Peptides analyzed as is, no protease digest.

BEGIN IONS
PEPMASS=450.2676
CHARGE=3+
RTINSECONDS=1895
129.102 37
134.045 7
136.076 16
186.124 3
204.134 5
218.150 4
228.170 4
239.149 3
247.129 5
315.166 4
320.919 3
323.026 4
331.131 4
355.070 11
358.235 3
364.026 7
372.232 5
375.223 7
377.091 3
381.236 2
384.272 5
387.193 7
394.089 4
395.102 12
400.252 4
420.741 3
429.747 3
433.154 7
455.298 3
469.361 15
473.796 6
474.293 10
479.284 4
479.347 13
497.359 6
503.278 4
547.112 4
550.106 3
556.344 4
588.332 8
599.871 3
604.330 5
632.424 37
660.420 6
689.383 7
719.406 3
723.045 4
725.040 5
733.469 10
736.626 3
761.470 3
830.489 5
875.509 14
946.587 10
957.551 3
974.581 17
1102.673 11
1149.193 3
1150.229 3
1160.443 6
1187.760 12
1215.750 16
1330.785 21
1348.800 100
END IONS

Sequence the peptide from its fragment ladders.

Precursor neutral mass is 1347.781 Da (m/z 450.2676, charge state 3+).

Here is the y series, read from the C-terminus and starting from water plus a proton (19.018):
y1 134.045: +115.027 = D
y2 247.129: +113.084 = L/I
y3 375.223: +128.094 = K
y4 474.293: +99.070 = V
y5 588.332: +114.039 = N
y6 689.383: +101.051 = T
MH+ minus the last y ion: 659.41 = an unread stretch

From the N-terminus, the b series, with one proton (1.007) as its origin:
b? 384.272: +383.265 = an unread stretch
b? 497.359: +113.087 = L/I
b? 660.420: +163.061 = Y
b? 761.470: +101.050 = T
b? 875.509: +114.039 = N
b? 974.581: +99.072 = V
b? 1102.673: +128.092 = K
b? 1215.750: +113.077 = L/I
Last b -> MH+ - H2O (whole peptide): 115.03 = D

The steps fix <gap 383.265>LYTNVKLD, where a mass stands for residues that they leave open. L = Leu or Ile.

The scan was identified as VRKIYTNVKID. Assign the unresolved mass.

- VRK: calculated 383.264, observed 383.265
Its calculated mass is 1347.787 Da, and the precursor gives 1347.781.

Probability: 99%
Ion assignments:
- 1348.800: precursor
- 632.424: a5
- 974.581: b8
- 1215.750: b10
- 136.076: Imm-Y
- 469.361: a4
- 875.509: b7
- 479.347: b4-H2O
- 1187.760: a10
- 1102.673: b9
- 474.293: y4
- 946.587: a8
- 733.469: a6
- 588.332: y5
- 134.045: y1
- 375.223: y3
- 689.383: y6
- 497.359: b4
- 660.420: b5
- 372.232: b6-H2O^2
- 384.272: b3
- 247.129: y2
- 315.166: int. TNV
- 479.284: b8-NH3^2
- 957.551: b8-NH3
- 455.298: int. NVKI
- 239.149: b2-NH3
- 429.747: b7-NH3^2
- 761.470: b6
- 599.871: b10-NH3^2
- 381.236: b6^2